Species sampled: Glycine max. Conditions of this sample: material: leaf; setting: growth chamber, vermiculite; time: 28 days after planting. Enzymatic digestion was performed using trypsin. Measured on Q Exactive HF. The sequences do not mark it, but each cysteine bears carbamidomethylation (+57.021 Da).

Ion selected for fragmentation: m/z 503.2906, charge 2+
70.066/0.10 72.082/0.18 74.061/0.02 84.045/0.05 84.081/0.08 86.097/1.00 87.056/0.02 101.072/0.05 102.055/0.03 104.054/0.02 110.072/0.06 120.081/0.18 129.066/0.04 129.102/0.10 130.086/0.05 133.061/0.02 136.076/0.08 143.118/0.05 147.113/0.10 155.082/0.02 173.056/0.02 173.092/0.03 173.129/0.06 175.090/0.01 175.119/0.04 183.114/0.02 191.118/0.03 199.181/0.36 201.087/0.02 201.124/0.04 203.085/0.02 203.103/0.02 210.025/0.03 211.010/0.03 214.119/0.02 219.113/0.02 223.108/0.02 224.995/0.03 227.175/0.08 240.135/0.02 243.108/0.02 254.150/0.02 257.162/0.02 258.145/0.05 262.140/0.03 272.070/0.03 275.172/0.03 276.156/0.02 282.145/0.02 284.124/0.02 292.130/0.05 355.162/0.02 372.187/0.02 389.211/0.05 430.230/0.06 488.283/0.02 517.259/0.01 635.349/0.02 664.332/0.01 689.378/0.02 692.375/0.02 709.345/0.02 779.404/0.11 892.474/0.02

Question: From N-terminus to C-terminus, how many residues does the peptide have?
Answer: The peptide is 9 residues long.

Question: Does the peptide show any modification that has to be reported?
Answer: Nope.

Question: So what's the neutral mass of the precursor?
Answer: A neutral mass of 1004.567 Da follows from (m/z − 1.00728) × 2.

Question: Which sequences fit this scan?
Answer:
1. LLSGFVNQK [99%]

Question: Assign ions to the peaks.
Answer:
147.113	y1
275.172	y2
389.211	y3
488.283	y4
635.349	y5
692.375	y6
779.404	y7
892.474	y8
227.175	b2
129.102	y1-H2O
130.086	y1-NH3
257.162	y2-H2O
258.145	y2-NH3
372.187	y3-NH3
199.181	a2
173.129	int. LS-CO
183.114	int. LS-H2O
201.124	int. LS
214.119	int. VN
243.108	int. NQ
292.130	int. SGF
72.082	immonium V
84.045	immonium Q-NH3
84.081	immonium K-NH3
86.097	immonium L/I
87.056	immonium N
101.072	immonium Q
120.081	immonium F

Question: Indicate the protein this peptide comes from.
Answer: Calreticulin (GLYMA_18G244100, A0A368UGM6), residues 187 to 195; number of other genes with the same peptide: 2.

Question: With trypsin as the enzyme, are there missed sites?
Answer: There are none.